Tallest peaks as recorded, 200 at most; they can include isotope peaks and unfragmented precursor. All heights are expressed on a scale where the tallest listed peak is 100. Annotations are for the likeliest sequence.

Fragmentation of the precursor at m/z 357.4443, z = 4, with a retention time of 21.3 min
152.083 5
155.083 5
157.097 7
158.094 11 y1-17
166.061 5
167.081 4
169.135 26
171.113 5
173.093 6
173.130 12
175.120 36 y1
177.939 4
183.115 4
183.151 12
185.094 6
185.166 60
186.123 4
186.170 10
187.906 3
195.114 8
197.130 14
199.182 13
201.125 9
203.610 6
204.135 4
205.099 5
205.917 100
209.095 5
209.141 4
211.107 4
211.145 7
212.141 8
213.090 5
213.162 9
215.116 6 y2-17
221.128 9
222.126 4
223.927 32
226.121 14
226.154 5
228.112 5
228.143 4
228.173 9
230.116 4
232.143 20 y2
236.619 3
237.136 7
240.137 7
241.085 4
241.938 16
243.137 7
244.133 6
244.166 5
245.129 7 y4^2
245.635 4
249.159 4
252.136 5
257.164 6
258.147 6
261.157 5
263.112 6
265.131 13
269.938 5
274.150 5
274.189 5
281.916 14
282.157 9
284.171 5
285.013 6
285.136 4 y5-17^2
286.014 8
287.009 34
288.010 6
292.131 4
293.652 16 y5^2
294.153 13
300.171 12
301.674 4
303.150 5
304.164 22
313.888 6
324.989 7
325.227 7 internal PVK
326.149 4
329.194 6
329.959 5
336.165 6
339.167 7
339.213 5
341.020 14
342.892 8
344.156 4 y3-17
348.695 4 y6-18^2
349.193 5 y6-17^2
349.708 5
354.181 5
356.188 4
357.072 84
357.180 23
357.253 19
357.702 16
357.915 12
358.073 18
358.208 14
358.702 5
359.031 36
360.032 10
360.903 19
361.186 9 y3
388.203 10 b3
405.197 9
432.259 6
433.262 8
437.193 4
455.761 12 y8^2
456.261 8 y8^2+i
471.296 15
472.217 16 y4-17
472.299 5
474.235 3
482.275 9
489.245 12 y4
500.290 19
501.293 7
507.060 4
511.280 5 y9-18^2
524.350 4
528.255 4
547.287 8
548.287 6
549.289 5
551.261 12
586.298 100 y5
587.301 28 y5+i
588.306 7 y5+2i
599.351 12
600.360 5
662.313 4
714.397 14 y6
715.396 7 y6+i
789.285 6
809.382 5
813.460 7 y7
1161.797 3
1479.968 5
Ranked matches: {"MKQEPVKPQEGR": "99%"}
Modified residues: none
Molecular formula: C60H103N19O19S
Monoisotopic mass: 1425.7398 Da
Explained intensity: 22%
Backbone bonds with an ion: 9 of 11
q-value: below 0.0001
Measured neutral mass: 1425.748 Da
Stretches of unproven order: M1-Q3

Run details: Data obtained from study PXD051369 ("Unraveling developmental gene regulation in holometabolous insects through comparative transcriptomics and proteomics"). The analysed material came from Bombyx mori. The peptides come from proteins digested with trypsin. Instrument: Orbitrap Exploris 480 (fragmentation by HCD).